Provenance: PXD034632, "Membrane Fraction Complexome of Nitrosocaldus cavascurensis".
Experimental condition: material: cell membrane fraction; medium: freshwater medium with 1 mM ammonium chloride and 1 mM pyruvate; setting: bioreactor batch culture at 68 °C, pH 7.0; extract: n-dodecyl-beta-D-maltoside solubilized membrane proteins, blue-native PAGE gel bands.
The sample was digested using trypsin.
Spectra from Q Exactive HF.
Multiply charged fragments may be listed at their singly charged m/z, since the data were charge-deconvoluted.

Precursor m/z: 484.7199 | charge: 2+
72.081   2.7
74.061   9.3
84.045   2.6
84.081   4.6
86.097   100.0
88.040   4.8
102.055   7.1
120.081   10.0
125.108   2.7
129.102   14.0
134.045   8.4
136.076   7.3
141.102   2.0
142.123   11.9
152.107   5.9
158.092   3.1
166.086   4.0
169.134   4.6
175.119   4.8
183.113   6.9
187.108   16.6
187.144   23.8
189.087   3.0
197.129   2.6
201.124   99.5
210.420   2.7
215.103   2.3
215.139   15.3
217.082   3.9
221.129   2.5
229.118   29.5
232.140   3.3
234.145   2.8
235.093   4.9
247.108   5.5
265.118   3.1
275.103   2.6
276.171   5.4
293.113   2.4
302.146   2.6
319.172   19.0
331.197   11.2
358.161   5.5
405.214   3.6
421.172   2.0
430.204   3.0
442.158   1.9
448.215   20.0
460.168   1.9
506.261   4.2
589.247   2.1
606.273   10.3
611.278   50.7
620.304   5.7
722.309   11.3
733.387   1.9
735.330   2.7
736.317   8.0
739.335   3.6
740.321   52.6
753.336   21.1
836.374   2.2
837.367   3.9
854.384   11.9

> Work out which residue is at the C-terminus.
R = arginine.

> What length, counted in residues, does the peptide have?
Residue count: 8.

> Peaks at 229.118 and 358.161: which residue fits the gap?
The separation is 129.043, consistent with glutamate (E) at residue mass 129.043.

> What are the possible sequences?
DLEYESGR
Match confidence: 0.99
Close rivals: none close

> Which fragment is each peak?
- 175.12: y1
- 232.14: y2
- 319.17: y3
- 448.22: y4
- 611.28: y5
- 740.32: y6
- 229.12: b2
- 358.16: b3
- 158.09: y1-NH3
- 302.15: y3-NH3
- 430.20: y4-H2O
- 722.31: y6-H2O
- 836.37: y7-NH3
- 88.04: a1
- 201.12: a2
- 189.09: int(ES-CO)
- 217.08: int(ES)
- 265.12: int(EY-CO)
- 275.10: int(EY-H2O)
- 293.11: int(EY)
- 84.05: immonium E-H2O
- 86.10: immonium L/I
- 102.06: immonium E
- 136.08: immonium Y

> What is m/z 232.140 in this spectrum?
Identity of m/z 232.140: y2 - the last 2 residues (GR), charge 1+.

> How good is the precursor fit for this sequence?
Computed m/z 484.7196, giving +0.6 ppm error.

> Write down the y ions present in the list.
y1, y2, y3, y4, y5 and y6.